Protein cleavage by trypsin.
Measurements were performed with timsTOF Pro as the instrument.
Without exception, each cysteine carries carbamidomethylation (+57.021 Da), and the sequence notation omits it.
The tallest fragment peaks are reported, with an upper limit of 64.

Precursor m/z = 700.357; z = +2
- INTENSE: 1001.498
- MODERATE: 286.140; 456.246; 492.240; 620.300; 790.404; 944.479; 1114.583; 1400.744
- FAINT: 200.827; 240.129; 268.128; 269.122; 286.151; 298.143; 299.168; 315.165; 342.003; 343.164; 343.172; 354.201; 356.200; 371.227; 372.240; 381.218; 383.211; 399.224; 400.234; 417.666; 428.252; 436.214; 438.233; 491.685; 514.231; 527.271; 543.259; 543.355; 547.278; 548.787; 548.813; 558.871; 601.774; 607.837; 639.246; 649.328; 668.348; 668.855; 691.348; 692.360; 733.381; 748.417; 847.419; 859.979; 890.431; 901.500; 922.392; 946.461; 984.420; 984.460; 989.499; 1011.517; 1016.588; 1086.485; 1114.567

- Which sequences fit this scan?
  EGVIGPGGIQWMR - 99%

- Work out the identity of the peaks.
  b3-H2O	268.128
b3	286.140
a4	371.227
b4-H2O	381.218
b4	399.224
a5	428.252
b5-H2O	438.233
b5	456.246
y3	492.240
y4	620.300
b8-H2O	649.328
y5	733.381
y6	790.404
y7	847.419
y8	944.479
y9	1001.498
y10	1114.583